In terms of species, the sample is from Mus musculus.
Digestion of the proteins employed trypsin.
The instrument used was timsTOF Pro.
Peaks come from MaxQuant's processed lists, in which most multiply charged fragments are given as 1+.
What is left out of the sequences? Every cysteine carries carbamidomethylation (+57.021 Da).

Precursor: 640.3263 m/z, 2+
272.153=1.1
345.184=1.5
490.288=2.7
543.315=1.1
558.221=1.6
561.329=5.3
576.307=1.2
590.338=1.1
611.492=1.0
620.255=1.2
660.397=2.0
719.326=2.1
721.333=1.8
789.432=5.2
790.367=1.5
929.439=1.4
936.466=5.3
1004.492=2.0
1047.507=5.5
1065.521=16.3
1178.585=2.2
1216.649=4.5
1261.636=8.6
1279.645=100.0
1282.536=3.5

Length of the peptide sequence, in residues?
Residues: 10.

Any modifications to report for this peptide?
Yes, this peptide has oxidation on M4 and hydroxyisobutyrylation on K8.

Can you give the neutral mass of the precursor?
1278.638 Da. Working: subtract the proton mass 1.00728 from the m/z, then multiply by 2.

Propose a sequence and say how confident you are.
- TLEM(ox)EVAK(hib)EK (90%)

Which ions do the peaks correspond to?
y3 490.288
y4-H2O 543.315
y4 561.329
b5 620.255
y5 660.397
b6 719.326
y6 789.432
b7 790.367
y7 936.466
b8 1004.492
y8-H2O 1047.507
y8 1065.521
y9 1178.585
precursor 1279.645